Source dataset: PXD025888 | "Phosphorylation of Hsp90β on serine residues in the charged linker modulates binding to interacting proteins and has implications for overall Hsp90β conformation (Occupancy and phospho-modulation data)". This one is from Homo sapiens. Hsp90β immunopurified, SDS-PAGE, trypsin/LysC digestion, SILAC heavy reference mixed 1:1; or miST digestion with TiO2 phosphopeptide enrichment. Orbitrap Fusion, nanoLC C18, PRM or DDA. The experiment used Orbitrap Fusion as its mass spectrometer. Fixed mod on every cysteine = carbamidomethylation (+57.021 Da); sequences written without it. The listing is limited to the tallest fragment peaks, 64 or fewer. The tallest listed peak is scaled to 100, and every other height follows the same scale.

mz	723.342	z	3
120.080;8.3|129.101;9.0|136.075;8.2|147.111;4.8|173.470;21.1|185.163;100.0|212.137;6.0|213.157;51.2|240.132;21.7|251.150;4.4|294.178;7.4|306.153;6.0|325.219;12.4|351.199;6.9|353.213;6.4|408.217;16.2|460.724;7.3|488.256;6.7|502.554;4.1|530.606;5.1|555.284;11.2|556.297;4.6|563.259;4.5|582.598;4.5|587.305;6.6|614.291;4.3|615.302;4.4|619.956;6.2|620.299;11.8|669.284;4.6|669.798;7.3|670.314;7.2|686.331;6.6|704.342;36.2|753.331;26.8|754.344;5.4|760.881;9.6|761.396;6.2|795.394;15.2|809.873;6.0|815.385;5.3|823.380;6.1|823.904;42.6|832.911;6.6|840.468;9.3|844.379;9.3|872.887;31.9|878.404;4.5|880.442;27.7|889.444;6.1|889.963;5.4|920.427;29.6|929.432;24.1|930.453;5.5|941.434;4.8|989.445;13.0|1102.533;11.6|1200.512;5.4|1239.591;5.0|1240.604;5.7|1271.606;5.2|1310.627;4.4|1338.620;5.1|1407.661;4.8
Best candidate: LVIGS[+79.9663]LPAHLS[+79.9663]PHMFGGFK
P(correct): 0.99
Monoisotopic mass: 2167.0091 Da
Share of listed intensity explained: 63%
Backbone bonds with an ion: 13 of 18
Organism: Homo sapiens
Peak annotations: 147.111 y1, 294.178 y2, 351.199 y3, 408.217 y4, 555.284 y5, 686.331 y6, 823.380 y7, 920.427 y8, 460.724 y8 2+, 1200.512 y10, 669.284 y11 2+, 753.331 y13 2+, 809.873 y14 2+, 213.157 b2, 129.101 y1-H2O, 989.445 y9-H3PO4, 1102.533 y10-H3PO4, 1239.591 y11-H3PO4, 620.299 y11-H3PO4 2+, 1310.627 y12-H3PO4, 1407.661 y13-H3PO4, 704.342 y13-H3PO4 2+, 760.881 y14-H3PO4 2+, 844.379 y15-H3PO4 2+, 872.887 y16-H3PO4 2+, 929.432 y17-H3PO4 2+, 185.163 a2, 251.150 HL internal, 306.153 PAH internal, 120.080 Imm-F, 556.297 y5 isotope, 1240.604 y11-H3PO4 isotope